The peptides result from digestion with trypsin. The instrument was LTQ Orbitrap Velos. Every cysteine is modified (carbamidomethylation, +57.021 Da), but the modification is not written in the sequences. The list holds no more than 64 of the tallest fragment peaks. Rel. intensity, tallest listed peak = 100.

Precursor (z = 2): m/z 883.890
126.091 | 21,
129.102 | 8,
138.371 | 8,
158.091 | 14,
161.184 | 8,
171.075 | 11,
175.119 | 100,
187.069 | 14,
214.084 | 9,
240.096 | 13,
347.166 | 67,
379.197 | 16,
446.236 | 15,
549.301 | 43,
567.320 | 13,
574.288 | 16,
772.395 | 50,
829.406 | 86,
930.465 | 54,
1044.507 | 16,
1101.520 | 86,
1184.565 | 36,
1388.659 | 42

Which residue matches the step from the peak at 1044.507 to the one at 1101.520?
The distance between the peaks is 57.013, which fits the residue mass of glycine (G), 57.021.

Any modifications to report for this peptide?
Yes, it has oxidation on M6.

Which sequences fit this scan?
GEQGFM[+15.9949]GNTGPTGAVGDR
Chance of being right: 99%
Close rivals: none close

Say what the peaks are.
y1-NH3 = 158.09, y1 = 175.12, b2 = 187.07, y3 = 347.17, y4 = 446.24, y6 = 574.29, y8 = 772.40, y9 = 829.41, y10 = 930.47, y11 = 1044.51, y12 = 1101.52, y13-CH4SO = 1184.57, y15-CH4SO = 1388.66

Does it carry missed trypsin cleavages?
Missed sites: 0.